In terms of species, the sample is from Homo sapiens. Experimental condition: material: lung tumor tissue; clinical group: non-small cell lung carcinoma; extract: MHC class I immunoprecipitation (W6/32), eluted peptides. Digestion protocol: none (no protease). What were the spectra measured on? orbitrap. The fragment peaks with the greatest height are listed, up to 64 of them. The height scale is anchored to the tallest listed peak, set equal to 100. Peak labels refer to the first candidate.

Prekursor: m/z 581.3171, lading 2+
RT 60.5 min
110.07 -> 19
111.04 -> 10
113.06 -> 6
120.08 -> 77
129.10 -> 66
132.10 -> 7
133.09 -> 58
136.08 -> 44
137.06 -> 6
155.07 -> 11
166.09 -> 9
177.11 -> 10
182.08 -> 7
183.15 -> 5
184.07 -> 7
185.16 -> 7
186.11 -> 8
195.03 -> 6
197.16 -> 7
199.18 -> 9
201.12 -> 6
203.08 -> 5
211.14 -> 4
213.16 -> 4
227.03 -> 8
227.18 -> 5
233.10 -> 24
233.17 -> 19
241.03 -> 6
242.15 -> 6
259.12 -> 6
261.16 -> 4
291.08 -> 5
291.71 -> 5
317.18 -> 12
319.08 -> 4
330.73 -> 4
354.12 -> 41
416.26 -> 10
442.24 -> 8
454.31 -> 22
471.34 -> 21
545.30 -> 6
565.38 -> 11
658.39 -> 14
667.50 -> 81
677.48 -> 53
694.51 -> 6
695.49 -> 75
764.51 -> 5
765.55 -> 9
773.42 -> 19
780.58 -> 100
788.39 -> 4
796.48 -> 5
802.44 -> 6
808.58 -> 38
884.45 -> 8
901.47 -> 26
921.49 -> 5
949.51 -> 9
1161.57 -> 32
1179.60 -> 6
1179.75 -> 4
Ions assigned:
* 120.08 = F immonium
* 901.47 = y7
* 773.42 = y6
* 233.17 = a2
* 658.39 = y5
* 416.26 = y3
* 442.24 = y7-H2O 2+
* 884.45 = y7-NH3
* 132.10 = y1
* 545.30 = y4
* 261.16 = b2
Peptide call: FLQDLEQRL (99%)
Chemical formula: C52H84N14O16; Monoisotopic mass: 1160.6190 Da; Mass error: +0.6 ppm; Bond coverage: 6 of 8; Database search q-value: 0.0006; Precursor neutral mass: 1160.620 Da; Residues the ladder does not order: F1-L2, Q7-R8